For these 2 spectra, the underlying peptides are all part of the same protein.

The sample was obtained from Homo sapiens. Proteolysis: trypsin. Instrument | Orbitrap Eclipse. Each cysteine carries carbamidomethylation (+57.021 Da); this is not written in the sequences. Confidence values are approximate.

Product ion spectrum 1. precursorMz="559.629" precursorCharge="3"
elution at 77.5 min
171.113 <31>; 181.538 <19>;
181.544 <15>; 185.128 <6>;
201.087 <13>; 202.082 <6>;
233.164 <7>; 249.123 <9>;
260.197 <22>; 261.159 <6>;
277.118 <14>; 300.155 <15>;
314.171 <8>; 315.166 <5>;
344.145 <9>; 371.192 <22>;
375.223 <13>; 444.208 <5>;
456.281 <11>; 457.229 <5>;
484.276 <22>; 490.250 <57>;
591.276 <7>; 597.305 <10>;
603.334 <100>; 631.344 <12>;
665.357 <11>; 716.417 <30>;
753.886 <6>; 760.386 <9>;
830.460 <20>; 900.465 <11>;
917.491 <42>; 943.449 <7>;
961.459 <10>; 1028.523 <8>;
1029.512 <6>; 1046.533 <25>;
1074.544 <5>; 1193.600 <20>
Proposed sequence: GLEALFESNLLDDLK
ID confidence: 99%
Runners-up: none close
Identified fragments: {"260.20": "y2", "375.22": "y3", "490.25": "y4", "603.33": "y5", "716.42": "y6", "830.46": "y7", "917.49": "y8", "1046.53": "y9", "1193.60": "y10", "597.31": "y10++", "753.89": "y13++", "171.11": "b2", "300.16": "b3", "371.19": "b4", "484.28": "b5", "631.34": "b6", "760.39": "b7", "961.46": "b9", "1074.54": "b10", "900.47": "y8-NH3", "1028.52": "y9-H2O", "1029.51": "y9-NH3", "943.45": "b9-H2O", "456.28": "a5", "185.13": "int AL", "201.09": "int EA", "202.08": "int SN", "233.16": "int LF-CO", "249.12": "int FE-CO", "261.16": "int LF", "277.12": "int FE", "314.17": "int LEA", "315.17": "int SNL", "344.15": "int LDD", "444.21": "int ESNL", "457.23": "int LLDD"}

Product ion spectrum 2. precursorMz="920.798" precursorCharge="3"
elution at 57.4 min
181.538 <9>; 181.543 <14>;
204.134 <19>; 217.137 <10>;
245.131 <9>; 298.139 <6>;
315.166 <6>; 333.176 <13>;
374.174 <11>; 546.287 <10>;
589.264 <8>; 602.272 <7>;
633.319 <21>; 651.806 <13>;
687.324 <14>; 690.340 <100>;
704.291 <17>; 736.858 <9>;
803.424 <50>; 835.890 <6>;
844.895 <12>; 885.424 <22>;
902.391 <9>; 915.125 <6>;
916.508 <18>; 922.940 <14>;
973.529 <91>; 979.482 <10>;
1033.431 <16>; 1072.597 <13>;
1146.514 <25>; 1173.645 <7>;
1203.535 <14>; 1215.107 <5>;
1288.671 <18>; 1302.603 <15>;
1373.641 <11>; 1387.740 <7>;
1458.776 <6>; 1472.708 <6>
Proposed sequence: MIESQDPTMIGVAVDTVGILGSNVEGK
ID confidence: 99%
Runners-up: none close
Identified fragments: {"204.13": "y2", "333.18": "y3", "546.29": "y5", "633.32": "y6", "690.34": "y7", "803.42": "y8", "916.51": "y9", "973.53": "y10", "1072.60": "y11", "1173.65": "y12", "1288.67": "y13", "1387.74": "y14", "1458.78": "y15", "245.13": "b2", "374.17": "b3", "589.26": "b5", "704.29": "b6", "902.39": "b8", "1033.43": "b9", "1146.51": "b10", "1203.54": "b11", "1302.60": "b12", "1373.64": "b13", "1472.71": "b14", "315.17": "y3-H2O", "217.14": "a2", "915.13": "precursor-NH3+++"}

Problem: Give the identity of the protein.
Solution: 26S proteasome non-ATPase regulatory subunit 5 (PSMD5, Q16401).

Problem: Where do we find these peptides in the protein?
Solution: GLEALFESNLLDDLK (158-172), MIESQDPTMIGVAVDTVGILGSNVEGK (303-329).

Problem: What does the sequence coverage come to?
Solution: covered=42; length=504 residues; coverage=8%